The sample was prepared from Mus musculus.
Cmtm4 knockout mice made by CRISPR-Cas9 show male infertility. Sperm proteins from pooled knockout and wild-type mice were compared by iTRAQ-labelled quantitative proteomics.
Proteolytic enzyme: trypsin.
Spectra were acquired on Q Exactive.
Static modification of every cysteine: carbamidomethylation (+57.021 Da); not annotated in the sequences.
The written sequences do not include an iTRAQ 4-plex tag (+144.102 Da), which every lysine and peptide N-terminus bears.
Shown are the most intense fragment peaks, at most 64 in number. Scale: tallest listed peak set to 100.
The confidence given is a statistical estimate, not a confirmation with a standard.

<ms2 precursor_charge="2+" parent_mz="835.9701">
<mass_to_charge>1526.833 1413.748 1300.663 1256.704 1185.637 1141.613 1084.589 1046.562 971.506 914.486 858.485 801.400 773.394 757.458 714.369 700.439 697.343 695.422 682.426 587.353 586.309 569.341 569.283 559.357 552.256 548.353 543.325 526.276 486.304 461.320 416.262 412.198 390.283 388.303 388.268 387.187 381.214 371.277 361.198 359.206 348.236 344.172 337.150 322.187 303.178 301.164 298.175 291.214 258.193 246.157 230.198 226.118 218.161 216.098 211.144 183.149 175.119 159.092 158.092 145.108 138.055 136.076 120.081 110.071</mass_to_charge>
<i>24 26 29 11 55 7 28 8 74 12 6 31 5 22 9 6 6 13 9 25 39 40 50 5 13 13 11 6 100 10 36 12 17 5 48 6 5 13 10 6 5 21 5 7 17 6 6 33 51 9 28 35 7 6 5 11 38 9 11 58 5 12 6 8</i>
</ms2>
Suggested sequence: LLDTIGISQPQWR (confidence 99%)
Modifications: only the fixed ones
Precursor error: -1.0 ppm
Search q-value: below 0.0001
Protein: Multifunctional protein CAD (Cad, B2RQC6)
Precursor neutral mass: 1669.926 Da
Fragment matches:
| m/z | ion |
|---|---|
| 175.119 | y1 |
| 361.198 | y2 |
| 586.309 | y4 |
| 714.369 | y5 |
| 801.400 | y6 |
| 914.486 | y7 |
| 971.506 | y8 |
| 1084.589 | y9 |
| 1185.637 | y10 |
| 1300.663 | y11 |
| 1413.748 | y12 |
| 258.193 | b1 |
| 371.277 | b2 |
| 486.304 | b3 |
| 587.353 | b4 |
| 700.439 | b5 |
| 757.458 | b6 |
| 158.092 | y1-17 |
| 344.172 | y2-17 |
| 569.283 | y4-17 |
| 697.343 | y5-17 |
| 569.341 | b4-18 |
| 682.426 | b5-18 |
| 230.198 | a1 |
| 559.357 | a4 |
| 216.098 | internal SQ |
| 226.118 | internal QP |
| 387.187 | internal DTIG |
| 412.198 | internal PQW |
| 159.092 | imm(W) |
| 145.108 | intact tag |